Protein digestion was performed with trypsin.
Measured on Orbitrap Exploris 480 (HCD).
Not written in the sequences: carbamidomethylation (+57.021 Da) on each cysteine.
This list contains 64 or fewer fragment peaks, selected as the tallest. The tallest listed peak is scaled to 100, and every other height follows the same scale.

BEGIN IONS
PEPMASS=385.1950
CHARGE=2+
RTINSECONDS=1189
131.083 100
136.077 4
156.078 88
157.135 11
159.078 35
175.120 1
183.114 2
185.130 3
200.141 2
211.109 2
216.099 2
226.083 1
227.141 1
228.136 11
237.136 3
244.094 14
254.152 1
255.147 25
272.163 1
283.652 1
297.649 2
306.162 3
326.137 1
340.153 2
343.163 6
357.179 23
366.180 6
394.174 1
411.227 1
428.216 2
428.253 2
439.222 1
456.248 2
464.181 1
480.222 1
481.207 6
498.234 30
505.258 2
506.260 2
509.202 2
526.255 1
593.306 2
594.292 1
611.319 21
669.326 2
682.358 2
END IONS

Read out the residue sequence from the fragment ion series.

The precursor appears at m/z 385.1950 with charge 2+; its neutral mass is 768.375 Da.

For the y series, read from the C-terminus and start from water plus a proton (19.018):
y1 156.078: +137.060 = H
y2 255.147: +99.069 = V
y4 498.234: +243.087 = a gap that may be D + Q, or E + N, or G + W (this step gives no order)
y5 611.319: +113.085 = L/I
y6 682.358: +71.039 = A
Between the last y ion and the whole peptide (MH+): 87.02 = S

b series from the N-terminal end, starting value H+ (1.007):
b2 159.078: +158.071 = a gap that may be A + S, or G + T (this step gives no order)
b3 272.163: +113.085 = L/I

The steps fix SAL<243.087>VH, where a mass stands for residues that they leave open. I and L are not distinguished.

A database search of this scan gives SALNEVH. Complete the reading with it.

243.087: NE, 243.086 by calculation
Whole peptide: calculated 768.377 Da, measured 768.375.

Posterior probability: 98%
Peak identities: 156.078 (y1), 255.147 (y2), 498.234 (y4), 611.319 (y5), 306.162 (y5++), 682.358 (y6), 159.078 (b2), 272.163 (b3), 237.136 (y2-H2O), 366.180 (y3-H2O), 480.222 (y4-H2O), 481.207 (y4-NH3), 593.306 (y5-H2O), 594.292 (y5-NH3), 297.649 (y5-NH3++), 254.152 (b3-H2O), 131.083 (a2), 157.135 (AL-CO internal), 185.130 (AL internal), 200.141 (LN-CO internal), 216.099 (NE-CO internal), 226.083 (NE-H2O internal), 228.136 (LN internal), 244.094 (NE internal), 343.163 (NEV internal), 357.179 (LNE internal), 428.216 (ALNE internal), 456.248 (LNEV internal)